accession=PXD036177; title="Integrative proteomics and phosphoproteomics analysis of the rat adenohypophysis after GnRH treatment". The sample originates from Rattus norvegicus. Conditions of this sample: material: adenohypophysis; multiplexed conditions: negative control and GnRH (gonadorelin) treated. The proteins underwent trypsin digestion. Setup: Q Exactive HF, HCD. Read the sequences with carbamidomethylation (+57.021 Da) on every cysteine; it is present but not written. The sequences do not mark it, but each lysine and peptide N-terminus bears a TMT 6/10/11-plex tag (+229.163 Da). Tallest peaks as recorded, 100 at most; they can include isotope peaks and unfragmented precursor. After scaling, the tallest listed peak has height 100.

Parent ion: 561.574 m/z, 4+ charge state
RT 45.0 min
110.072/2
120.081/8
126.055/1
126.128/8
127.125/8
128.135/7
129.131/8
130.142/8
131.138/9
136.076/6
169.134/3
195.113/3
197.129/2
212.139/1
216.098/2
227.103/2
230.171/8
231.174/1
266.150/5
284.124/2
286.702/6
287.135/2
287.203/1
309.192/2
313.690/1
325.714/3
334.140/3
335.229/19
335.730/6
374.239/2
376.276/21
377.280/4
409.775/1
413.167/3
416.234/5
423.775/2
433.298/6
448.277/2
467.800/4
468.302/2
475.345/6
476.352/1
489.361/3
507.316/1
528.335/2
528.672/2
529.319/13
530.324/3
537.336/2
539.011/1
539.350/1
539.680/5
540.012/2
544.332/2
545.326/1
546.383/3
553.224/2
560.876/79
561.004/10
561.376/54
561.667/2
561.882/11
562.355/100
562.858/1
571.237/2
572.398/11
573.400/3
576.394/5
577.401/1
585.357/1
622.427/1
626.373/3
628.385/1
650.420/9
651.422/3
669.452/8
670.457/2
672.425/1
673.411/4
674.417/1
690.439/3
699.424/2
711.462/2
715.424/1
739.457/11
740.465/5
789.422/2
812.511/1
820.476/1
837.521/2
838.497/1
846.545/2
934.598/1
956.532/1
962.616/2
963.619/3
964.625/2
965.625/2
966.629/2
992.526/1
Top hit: ADIPLPEGEASPPAPPVK, probability 99%
Modified residues: only the fixed ones; Molecular formula: C97[13C]8H169N21[15N]2O30; Explained intensity: 34%; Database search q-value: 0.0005; Observed mass: 2242.267 Da
Peak assignments: 126.128: tag reporter; 127.125: tag reporter; 128.135: tag reporter; 129.131: tag reporter; 130.142: tag reporter; 131.138: tag reporter; 230.171: tag ion; 231.174: tag ion 13C; 266.150: internal PPA; 284.124: internal PEG; 286.702: y3^2; 287.203: y3^2 13C; 335.229: y4^2; 335.730: y4^2 13C; 376.276: y1; 377.280: y1 13C; 413.167: internal PEGE; 416.234: b2; 467.800: y7^2; 468.302: y7^2 13C; 475.345: y2; 476.352: y2 13C; 529.319: b3; 530.324: b3 13C; 571.237: internal PEGEAS; 572.398: y3; 573.400: y3 13C; 626.373: b4; 669.452: y4; 670.457: y4 13C; 711.462: a5; 739.457: b5; 740.465: b5 13C; 934.598: y7
Probable co-eluting peptide: HLGLPVFNTVK [z=3] - 537.336: b3; 576.394: y3; 650.420: b4; 690.439: y4; 846.545: b6